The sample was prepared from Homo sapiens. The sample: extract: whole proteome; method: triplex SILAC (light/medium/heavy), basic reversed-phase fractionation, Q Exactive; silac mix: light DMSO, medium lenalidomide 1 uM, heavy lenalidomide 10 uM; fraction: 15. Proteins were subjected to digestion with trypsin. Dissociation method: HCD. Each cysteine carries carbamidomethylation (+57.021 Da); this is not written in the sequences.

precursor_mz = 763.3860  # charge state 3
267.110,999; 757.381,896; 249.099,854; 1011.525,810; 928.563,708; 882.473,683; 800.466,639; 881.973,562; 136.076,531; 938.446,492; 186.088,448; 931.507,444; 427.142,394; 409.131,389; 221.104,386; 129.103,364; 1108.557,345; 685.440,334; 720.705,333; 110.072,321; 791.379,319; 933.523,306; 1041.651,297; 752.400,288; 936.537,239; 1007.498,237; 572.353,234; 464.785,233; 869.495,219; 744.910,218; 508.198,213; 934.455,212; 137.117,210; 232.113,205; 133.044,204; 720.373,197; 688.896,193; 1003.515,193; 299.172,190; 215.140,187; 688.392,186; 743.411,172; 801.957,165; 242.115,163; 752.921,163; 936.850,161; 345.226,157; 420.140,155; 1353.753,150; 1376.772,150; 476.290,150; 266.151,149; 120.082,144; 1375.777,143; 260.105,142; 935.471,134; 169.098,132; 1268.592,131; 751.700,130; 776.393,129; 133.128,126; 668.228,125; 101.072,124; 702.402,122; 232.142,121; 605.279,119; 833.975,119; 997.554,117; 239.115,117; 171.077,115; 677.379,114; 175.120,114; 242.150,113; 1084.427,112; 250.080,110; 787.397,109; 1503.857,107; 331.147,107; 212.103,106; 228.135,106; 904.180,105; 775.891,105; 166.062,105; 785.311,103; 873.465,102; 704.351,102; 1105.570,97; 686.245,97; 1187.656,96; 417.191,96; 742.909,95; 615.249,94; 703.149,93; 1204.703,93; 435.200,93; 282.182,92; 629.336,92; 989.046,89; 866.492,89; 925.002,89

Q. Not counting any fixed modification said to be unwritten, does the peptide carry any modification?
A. No modifications to list.

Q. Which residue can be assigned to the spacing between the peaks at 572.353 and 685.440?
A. Measured gap 113.087 versus residue mass 113.084: a match to leucine or isoleucine (L/I).

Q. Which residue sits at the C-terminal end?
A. Residue: arginine (R).

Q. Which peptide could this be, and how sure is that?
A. EHCVCVQGNYIKDLNILGR (near certain, 99%)

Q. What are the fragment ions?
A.
imm Q	101.072
imm H	110.072
imm C(cam)	133.044
imm Y	136.076
y1	175.120
internal-QG	186.088
internal-VQ	228.135
internal-CV-CO	232.113
y2	232.142
a2	239.115
b2-H2O	249.099
internal-CV	260.105
b2	267.110
y3	345.226
b3-H2O	409.131
internal-CVC	420.140
b3	427.142
y8++	464.785
b4-H2O	508.198
y5	572.353
b10-H2O++	615.249
b5-H2O	668.228
y6	685.440
b5	686.245
y12++	688.392
y12++ iso1	688.896
y18+++	720.373
y18+++ iso1	720.705
y13-H2O++	743.411
parent-H2O+++	757.381
b6	785.311
y7	800.466
y14++	801.957
y15-NH3++	873.465
y15++	881.973
y15++ iso1	882.473
y8	928.563
y16++	931.507
y17++	1011.525
y9	1041.651
b9	1084.427
y10	1204.703
y12	1375.777
y12 iso1	1376.772